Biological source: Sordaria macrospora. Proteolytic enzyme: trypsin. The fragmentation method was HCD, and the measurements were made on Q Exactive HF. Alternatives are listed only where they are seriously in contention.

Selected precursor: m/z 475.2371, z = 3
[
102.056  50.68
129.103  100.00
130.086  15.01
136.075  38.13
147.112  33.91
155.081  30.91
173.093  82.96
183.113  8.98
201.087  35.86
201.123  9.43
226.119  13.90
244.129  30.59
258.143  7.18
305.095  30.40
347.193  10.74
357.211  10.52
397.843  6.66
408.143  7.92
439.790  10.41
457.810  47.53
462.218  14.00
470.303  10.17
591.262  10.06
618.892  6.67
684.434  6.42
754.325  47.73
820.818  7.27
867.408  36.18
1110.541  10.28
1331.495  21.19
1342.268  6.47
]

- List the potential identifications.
  #1 AEIDKIYEDAEK	99%

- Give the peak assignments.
  102.056 immonium E
129.103 y1-H2O+
130.086 y1-NH3+
136.075 immonium Y
147.112 y1+
173.093 a2+
201.087 b2+
244.129 internal-DK
258.143 y2-H2O+
347.193 y3+
357.211 internal-IDK
408.143 internal-YED
462.218 y4+
591.262 y5+
754.325 y6+
867.408 y7+
1110.541 y9+

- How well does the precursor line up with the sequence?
  The deviation from the calculated m/z of 475.2366 is +1.1 ppm.

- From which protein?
  Carrier domain-containing protein (SMACR_07671, A0A8S9A141), residues 536 to 547.